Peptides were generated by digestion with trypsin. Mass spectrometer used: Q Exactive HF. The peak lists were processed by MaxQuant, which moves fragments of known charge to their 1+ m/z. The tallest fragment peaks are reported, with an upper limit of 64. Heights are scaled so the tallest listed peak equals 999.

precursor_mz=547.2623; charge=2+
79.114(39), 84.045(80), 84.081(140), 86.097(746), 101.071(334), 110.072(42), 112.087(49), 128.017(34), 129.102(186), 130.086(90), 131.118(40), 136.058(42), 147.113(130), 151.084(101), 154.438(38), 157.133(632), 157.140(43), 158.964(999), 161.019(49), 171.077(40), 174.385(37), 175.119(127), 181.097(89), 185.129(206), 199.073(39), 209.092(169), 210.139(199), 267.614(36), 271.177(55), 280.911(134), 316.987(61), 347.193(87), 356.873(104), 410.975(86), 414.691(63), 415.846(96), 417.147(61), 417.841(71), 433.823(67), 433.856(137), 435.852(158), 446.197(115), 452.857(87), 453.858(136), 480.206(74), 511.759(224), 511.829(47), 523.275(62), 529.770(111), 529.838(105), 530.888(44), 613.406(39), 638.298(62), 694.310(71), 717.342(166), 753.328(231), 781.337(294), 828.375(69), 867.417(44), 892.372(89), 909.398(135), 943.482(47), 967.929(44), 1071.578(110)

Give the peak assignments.
147.113 y1 | 347.193 y3 | 694.310 y6 | 781.337 y7 | 909.398 y8 | 185.129 b2 | 129.102 y1-H2O | 130.086 y1-NH3 | 717.342 y7-CH4SO | 892.372 y8-NH3 | 446.197 y8-H2O++ | 157.133 a2 | 84.045 imm E-H2O | 84.081 imm K-NH3 | 86.097 imm L/I | 101.071 imm Q

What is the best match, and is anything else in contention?
  ALQSM[Oxidation]AEAEK | confident

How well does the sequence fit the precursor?
The theoretical value, m/z 547.2633, yields a relative error of -1.9 ppm.

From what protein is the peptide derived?
Uncharacterized protein (NCAV_1162, A0A2K5ARU7), residues 229 to 238.

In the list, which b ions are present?
b2.

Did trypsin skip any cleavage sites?
No site was missed.